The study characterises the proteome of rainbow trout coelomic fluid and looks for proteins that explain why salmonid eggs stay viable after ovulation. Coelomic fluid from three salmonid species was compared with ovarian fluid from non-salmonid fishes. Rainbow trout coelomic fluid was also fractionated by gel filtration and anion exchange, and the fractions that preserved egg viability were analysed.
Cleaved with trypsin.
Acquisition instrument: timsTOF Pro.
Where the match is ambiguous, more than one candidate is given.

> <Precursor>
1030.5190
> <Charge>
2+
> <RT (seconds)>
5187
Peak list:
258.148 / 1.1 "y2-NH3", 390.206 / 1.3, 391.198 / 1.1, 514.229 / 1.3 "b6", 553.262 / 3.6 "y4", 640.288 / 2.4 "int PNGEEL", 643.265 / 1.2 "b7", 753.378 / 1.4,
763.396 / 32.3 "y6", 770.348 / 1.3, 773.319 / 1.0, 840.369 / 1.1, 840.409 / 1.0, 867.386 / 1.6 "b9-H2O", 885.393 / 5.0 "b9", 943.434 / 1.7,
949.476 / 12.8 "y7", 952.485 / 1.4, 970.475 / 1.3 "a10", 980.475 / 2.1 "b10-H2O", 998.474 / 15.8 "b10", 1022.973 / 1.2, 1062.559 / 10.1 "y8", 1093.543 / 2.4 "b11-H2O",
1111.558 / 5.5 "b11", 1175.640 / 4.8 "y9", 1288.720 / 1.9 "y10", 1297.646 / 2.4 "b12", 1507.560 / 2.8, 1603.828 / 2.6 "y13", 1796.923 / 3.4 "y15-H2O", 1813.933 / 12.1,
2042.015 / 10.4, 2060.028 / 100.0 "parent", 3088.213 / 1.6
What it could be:
* TGSPNGEELILWPLYDQK (99%)
Modified residues: none
Elemental formula: C94H142N22O30
Explained intensity: 84%
Backbone bonds with an ion: 9 of 17
Order not shown by the fragments: T1-N5, P13-L14, Y15-K18